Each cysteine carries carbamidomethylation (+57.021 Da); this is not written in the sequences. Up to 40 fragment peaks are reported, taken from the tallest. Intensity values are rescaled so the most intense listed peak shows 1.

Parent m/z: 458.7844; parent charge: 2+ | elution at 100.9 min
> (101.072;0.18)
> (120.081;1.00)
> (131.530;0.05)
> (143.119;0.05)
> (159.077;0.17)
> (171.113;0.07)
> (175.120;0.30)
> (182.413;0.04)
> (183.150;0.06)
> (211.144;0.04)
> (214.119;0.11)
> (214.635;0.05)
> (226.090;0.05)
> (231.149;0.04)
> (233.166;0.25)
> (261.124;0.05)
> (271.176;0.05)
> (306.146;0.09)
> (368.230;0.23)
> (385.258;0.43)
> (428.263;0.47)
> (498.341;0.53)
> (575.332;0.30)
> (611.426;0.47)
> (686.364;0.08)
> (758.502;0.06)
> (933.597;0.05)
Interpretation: TGFILPIR
ID confidence: 0.99
Close rivals: none found
Modified residues: none; Theoretical neutral mass: 915.5542 Da; Error: +0.1 ppm; Bonds covered: 5 of 7; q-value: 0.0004; Protein: C-1-tetrahydrofolate synthase, cytoplasmic (MTHFD1, P11586); Protein positions: 882-889; Protein's organism: Homo sapiens; Observed mass: 915.554 Da; Cleavage: one end was not made by the enzyme; Residues whose order the peaks leave open: T1-G2, P6-I7
Marked peaks:
175.120,y1
385.258,y3
498.341,y4
611.426,y5
758.502,y6
159.077,b2
306.146,b3
271.176,y2-NH3
368.230,y3-NH3
183.150,int. LP-CO
211.144,int. LP
120.081,imm. F

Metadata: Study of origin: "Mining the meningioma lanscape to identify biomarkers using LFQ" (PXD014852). The sample under study is from Homo sapiens. Proteins were proteolysed with trypsin. The instrument was Q Exactive, and the fragmentation method was HCD.